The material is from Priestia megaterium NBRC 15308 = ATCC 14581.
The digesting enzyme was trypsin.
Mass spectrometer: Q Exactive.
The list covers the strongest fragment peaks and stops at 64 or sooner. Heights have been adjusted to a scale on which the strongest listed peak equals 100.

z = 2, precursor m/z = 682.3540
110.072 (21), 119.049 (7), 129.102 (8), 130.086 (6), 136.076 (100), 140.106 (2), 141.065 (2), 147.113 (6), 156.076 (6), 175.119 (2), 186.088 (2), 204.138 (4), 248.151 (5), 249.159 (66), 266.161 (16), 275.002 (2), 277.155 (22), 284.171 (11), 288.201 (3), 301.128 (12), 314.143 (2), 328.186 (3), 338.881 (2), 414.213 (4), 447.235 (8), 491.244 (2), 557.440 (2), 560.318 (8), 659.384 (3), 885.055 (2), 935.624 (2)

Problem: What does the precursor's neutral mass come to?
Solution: Applying (m/z − 1.00728) × 2 yields 1362.693 Da.

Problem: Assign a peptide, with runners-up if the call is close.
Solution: YLANQDVLYHK (prob. 99%)

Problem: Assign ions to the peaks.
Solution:
147.11: y1
284.17: y2
447.24: y3
560.32: y4
659.38: y5
277.16: b2
129.10: y1-H2O
130.09: y1-NH3
266.16: y2-H2O
249.16: a2
186.09: int. AN
301.13: int. YH
314.14: int. ANQ
328.19: int. DVL
414.21: int. LYH
110.07: immonium H
136.08: immonium Y

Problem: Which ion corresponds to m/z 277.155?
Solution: Identity of m/z 277.155: b2 - the first 2 residues (YL), charge 1+.

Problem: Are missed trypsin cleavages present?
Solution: Zero.

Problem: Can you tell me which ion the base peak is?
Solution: m/z 136.076 is assigned as immonium Y, that is, the immonium ion of tyrosine.

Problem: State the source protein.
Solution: Isoleucine--tRNA ligase (ileS, A0A0B6AVD3), residues 367 to 377.